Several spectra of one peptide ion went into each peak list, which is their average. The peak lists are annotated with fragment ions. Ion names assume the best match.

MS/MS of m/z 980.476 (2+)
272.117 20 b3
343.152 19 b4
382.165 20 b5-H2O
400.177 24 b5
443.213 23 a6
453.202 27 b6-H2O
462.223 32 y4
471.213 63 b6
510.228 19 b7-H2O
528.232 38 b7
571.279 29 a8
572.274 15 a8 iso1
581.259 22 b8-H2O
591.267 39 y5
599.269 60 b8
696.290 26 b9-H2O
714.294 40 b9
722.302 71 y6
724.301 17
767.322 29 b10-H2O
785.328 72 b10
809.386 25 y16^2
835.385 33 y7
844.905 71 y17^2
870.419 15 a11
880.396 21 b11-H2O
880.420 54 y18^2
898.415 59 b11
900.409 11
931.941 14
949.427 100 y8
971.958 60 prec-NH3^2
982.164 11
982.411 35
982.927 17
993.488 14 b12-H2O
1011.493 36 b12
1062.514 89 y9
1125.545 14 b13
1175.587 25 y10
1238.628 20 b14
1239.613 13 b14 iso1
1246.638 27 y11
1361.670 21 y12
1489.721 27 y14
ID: EAAAGAGADALLNLMEATDR [near certain, 99%]
PTMs: none
Monoisotopic mass: 1958.9368 Da
Share of listed intensity explained: 93%
Order taken from the database: E1-A2, A17-R20

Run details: This one is from Zea mays. MS/MS fragmentation: CID.